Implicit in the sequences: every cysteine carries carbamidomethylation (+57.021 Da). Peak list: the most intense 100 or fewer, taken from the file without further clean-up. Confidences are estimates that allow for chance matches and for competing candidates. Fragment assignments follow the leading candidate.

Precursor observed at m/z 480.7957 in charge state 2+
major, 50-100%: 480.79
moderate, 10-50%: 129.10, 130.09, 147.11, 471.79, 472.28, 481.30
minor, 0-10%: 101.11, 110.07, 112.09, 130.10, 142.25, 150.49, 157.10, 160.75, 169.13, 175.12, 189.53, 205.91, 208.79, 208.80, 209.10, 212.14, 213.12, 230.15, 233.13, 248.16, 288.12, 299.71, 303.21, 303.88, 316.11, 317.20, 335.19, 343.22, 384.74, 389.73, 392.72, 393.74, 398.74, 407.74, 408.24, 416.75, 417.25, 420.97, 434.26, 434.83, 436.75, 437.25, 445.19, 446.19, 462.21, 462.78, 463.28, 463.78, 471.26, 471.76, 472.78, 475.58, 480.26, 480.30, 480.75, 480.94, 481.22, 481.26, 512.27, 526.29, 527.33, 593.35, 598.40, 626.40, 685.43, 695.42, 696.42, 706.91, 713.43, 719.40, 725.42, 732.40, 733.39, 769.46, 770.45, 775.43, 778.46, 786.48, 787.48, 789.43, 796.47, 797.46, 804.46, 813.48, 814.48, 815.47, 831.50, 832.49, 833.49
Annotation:
ion	m/z
y1	147.11
y2	248.16
y3	335.19
y4	434.26
y6	719.40
y7	832.49
y7++	416.75
b4	527.33
b5	626.40
b6	713.43
b7	814.48
b7++	407.74
y1-H2O	129.10
y1-NH3	130.09
y2-H2O	230.15
b6-H2O	695.42
b7-H2O	796.47
b7-H2O++	398.74
a1	101.11
a5	598.40
a6	685.43
a7	786.48
prec-H2O++	471.79
prec-NH3++	472.28
prec++	480.79
imm(R-NH3)	112.09
y1-H2O 13C	130.10
b7++ 13C	408.24
y7++ 13C	417.25
prec-NH3++ 13C	472.78
a7 13C	787.48
b7 13C	815.47
y7 13C	833.49
Suggested sequence: KLREVSTK, probability 99%
PTMs: none | Protein: Utrophin (UTRN, P46939) | Protein positions: 1423-1430 | Neutral mass: 959.577 Da

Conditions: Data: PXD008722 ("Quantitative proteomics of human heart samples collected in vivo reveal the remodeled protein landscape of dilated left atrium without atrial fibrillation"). Species sampled: Homo sapiens. Sample conditions: material: right atrium biopsy; clinical group: mitral valve regurgitation; fraction: 5. Digestion: trypsin. Acquired on Q Exactive with HCD.